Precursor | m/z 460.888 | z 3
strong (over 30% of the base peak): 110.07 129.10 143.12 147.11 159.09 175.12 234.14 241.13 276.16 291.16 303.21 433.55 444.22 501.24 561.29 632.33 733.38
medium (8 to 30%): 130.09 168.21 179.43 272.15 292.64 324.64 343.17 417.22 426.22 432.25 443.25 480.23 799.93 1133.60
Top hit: TRNEM(ox)TAEEKR
Probability: 0.99
Mods: oxidation on M5
Elemental formula: C53H93N19O22S
Monoisotopic mass: 1379.6463 Da
Share of listed intensity explained: 37%
Backbone bonds with an ion: 7 of 10
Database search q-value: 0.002
Precursor neutral mass: 1379.642 Da
Fragment annotation:
m/z 175.12: y1
m/z 241.13: b2-NH3
m/z 272.15: y4-H2O²⁺
m/z 303.21: y2
m/z 324.64: b5²⁺
m/z 432.25: y3
m/z 501.24: b4
m/z 561.29: y4
m/z 632.33: y5
m/z 733.38: y6

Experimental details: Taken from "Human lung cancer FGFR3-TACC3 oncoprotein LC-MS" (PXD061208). Sample organism: Homo sapiens. Sample conditions: strain: A549; material: cell lysate immunoprecipitate; genotype: FGFR3 overexpression; extract: anti-FLAG immunoprecipitation. Proteolysis was carried out with trypsin. Fragment spectra were generated by HCD and measured on Orbitrap Exploris 480.